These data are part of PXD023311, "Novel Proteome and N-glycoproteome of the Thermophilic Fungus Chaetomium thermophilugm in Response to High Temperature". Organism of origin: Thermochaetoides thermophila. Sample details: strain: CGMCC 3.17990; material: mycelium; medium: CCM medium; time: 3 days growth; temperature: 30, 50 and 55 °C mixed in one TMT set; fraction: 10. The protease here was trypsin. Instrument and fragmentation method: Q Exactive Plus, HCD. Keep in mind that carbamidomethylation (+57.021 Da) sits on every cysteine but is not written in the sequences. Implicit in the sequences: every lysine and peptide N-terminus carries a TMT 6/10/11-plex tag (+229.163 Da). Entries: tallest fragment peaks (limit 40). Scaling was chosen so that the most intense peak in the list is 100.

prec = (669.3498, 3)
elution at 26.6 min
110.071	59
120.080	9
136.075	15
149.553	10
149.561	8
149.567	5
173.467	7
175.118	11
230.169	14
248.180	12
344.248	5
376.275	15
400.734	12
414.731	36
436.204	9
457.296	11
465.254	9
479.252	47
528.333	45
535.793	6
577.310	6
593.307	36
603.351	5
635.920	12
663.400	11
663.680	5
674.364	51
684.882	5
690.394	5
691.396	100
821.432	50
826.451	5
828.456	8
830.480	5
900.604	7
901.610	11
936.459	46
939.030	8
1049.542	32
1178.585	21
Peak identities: 175.12 [y(1)], 577.31 [y(5)], 674.36 [y(6)], 821.43 [y(7)], 936.46 [y(8)], 1049.54 [y(9)], 1178.59 [y(10)], 457.30 [b(2)], 528.33 [b(3)], 691.40 [b(4)], 828.46 [b(5)], 414.73 [b(5)^2], 479.25 [b(6)^2], 535.79 [b(7)^2], 593.31 [b(8)^2], 663.40 [a(4)], 110.07 [immonium H], 120.08 [immonium F], 136.08 [immonium Y], 230.17 [cleaved tag]
Sequence: NIAYHEIDFPSMIAR
Certainty: confident, 99%
Modified residues: only the fixed ones
Formula: C88[13C]4H141N22[15N]O25S
Error: -0.9 ppm
Matched intensity: 79%
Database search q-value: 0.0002
Species: Chaetomium thermophilum
Order not shown by the fragments: N1-I2, S11-A14